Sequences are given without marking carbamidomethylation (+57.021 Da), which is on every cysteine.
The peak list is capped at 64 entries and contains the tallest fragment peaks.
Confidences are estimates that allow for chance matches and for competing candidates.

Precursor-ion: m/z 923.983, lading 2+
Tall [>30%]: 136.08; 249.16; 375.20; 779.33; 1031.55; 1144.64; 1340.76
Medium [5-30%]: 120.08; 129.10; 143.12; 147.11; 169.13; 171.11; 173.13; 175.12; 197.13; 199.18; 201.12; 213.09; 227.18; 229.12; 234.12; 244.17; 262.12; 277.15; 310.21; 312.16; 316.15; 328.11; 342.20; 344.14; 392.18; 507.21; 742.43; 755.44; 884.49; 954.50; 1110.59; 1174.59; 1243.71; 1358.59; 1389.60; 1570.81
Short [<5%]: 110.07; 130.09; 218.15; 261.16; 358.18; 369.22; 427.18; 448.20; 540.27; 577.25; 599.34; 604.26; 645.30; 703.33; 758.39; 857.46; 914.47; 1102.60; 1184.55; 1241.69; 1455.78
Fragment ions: 249.16 is a2+, 136.08 is imm. Y, 1340.76 is y12+, 1031.55 is y9+, 1144.64 is y10+, 277.15 is b2+, 1570.81 is y14+, 197.13 is int PV, 120.08 is imm. F, 169.13 is int PV-CO, 884.49 is y8+, 755.44 is y7+, 201.12 is int ID-CO, 1243.71 is y11+, 507.21 is b4+, 344.14 is int IDD, 392.18 is b3+, 328.11 is int DDP, 310.21 is int PVL, 312.16 is int DPV, 213.09 is int DP, 143.12 is int GL-CO, 742.43 is int PVLFER, 229.12 is int ID, 171.11 is int GL, 1455.78 is y13+, 427.18 is int DDPV, 261.16 is int LF, 599.34 is y6+, 604.26 is b5+, 703.33 is b6+
Candidates, best first: {"YIDDPVLFERPDVGLV": "confident, 99%"}
Chemical formula: C86H131N19O26
Monoisotopic mass: 1845.9513 Da
Observed mass: 1845.951 Da
Termini: one end was not made by the enzyme

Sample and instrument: Organisms in this study: Spodoptera frugiperda and Trichoplusia ni. Recorded for this sample: strain: Sf21; material: cells; extract: tryptic peptides, high pH reversed-phase prefractionated; method: MaxQuant Andromeda peak list, HCD FTMS. Peptides were produced with trypsin as the protease. Multiply charged fragments may be listed at their singly charged m/z, since the data were charge-deconvoluted.